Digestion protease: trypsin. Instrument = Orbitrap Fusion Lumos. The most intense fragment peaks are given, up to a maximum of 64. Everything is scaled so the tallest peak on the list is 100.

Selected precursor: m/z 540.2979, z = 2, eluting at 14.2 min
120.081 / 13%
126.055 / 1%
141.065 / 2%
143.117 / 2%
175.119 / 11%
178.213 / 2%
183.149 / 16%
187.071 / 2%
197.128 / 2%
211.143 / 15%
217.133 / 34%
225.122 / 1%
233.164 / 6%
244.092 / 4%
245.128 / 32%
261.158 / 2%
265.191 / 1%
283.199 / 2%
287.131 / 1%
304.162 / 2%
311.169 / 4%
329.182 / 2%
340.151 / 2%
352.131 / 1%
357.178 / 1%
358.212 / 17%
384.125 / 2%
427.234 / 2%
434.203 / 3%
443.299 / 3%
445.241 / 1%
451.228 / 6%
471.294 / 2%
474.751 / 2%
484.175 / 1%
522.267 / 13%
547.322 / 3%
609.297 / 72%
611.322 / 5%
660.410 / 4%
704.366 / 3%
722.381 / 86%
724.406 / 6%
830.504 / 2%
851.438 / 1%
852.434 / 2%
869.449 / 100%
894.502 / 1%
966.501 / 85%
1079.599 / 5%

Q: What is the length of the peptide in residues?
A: Length: 9 residues.

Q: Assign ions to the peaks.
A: 175.12 [y1]; 304.16 [y2]; 451.23 [y3]; 522.27 [y4]; 609.30 [y5]; 722.38 [y6]; 869.45 [y7]; 966.50 [y8]; 211.14 [b2]; 358.21 [b3]; 471.29 [b4]; 287.13 [y2-NH3]; 434.20 [y3-NH3]; 704.37 [y6-H2O]; 851.44 [y7-H2O]; 474.75 [y8-H2O(2+)]; 183.15 [a2]; 443.30 [a4]; 217.13 [internal PF-CO]; 233.16 [internal FL-CO]; 245.13 [internal PF]; 261.16 [internal FL]; 445.24 [internal PFLS]; 120.08 [immonium F]

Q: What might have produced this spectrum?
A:
  LPFLSAFER: 99%

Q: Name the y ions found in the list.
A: y1, y2, y3, y4, y5, y6, y7 and y8.

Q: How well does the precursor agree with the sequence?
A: The theoretical m/z is 540.2978, which gives an error of +0.1 ppm.

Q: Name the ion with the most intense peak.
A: m/z 869.449 corresponds to y7, i.e. the last 7 residues (FLSAFER), charge 1+.